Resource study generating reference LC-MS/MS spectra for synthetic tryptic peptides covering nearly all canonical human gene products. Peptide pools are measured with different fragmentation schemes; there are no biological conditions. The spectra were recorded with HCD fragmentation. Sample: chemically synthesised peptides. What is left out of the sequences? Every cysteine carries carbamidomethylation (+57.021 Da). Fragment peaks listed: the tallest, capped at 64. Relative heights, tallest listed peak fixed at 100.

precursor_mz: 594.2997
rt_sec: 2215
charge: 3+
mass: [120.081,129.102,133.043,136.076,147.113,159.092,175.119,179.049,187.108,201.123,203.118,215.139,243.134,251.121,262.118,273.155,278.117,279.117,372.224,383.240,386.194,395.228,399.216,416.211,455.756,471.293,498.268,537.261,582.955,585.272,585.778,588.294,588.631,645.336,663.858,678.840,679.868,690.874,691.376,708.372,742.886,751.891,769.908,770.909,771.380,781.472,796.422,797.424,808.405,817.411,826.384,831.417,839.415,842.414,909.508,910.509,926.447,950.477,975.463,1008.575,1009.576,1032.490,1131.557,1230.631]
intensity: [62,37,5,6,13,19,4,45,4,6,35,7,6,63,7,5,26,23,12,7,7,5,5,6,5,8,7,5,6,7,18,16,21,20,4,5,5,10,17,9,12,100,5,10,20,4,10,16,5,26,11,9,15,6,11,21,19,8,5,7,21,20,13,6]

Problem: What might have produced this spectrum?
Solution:
1. FMSGKVVGGSWFDHVK, 99%

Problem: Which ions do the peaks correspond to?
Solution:
120.081 → imm(F)
129.102 → y1-H2O
147.113 → y1
159.092 → imm(W)
251.121 → a2
273.155 → internal SGK
279.117 → b2
372.224 → internal SGKV
383.240 → y3
416.211 → y6(2+)
498.268 → y4
588.294 → p-H2O(3+)
588.631 → p-H2O(3+)+i
645.336 → y5
679.868 → y12(2+)
708.372 → y13(2+)
742.886 → y14-H2O(2+)
751.891 → y14(2+)
808.405 → y15-H2O(2+)
817.411 → y15(2+)
831.417 → y6
950.477 → b10
975.463 → y8
1032.490 → y9
1131.557 → y10
1230.631 → y11

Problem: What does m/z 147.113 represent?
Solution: m/z: 147.113 | Ion: y1 | Description: the last residue (K), charge 1+

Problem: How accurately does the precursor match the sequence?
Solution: theoretical_mz=594.2995; error=+0.3 ppm.

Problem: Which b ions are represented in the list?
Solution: b2 and b10.